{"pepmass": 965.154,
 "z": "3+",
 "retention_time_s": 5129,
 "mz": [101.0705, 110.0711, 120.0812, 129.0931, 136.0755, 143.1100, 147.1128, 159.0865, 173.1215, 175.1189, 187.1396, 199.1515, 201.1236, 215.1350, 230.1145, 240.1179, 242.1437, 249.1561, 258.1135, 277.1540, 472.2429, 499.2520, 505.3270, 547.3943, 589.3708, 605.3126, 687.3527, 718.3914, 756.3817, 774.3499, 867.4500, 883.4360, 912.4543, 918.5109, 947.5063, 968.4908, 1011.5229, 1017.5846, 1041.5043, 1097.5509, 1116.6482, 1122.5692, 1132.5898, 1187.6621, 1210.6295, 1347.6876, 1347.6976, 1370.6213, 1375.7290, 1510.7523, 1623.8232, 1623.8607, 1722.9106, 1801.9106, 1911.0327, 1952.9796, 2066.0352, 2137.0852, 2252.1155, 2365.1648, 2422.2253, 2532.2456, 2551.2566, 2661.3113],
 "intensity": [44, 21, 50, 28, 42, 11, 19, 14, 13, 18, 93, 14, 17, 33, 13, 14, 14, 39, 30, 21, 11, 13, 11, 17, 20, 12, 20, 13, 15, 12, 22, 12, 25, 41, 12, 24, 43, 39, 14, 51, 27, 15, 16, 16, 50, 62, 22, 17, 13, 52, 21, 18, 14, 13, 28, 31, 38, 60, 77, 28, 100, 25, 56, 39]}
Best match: TLQEGLDALDDVIYHLETYDVTTIR
How sure: very strong, 99%
Next best: n/a
Mods: none
Chemical formula: C128H201N31O45
Calculated mass: 2892.4393 Da
Share of listed intensity explained: 53%
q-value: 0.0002
Neutral mass: 2892.440 Da
Order not shown by the fragments: T1-L2, Y19-D20, V21-I24
Peak annotations: 101.0705: imm. Q | 110.0711: imm. H | 136.0755: imm. Y | 175.1189: y_1 | 201.1236: int(VT) | 215.1350: b_2 | 277.1540: int(IY) | 472.2429: b_4 | 589.3708: y_5 | 867.4500: y_7 | 968.4908: y_8 | 1097.5509: y_9 | 1210.6295: y_10 | 1347.6876: y_11 | 1510.7523: y_12 | 1623.8232: y_13 | 1722.9106: y_14 | 1952.9796: y_16 | 2066.0352: y_17 | 2137.0852: y_18 | 2252.1155: y_19 | 2365.1648: y_20 | 2422.2253: y_21 | 2551.2566: y_22 | 2661.3113: y_23-H2O

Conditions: Digestion was done with trypsin.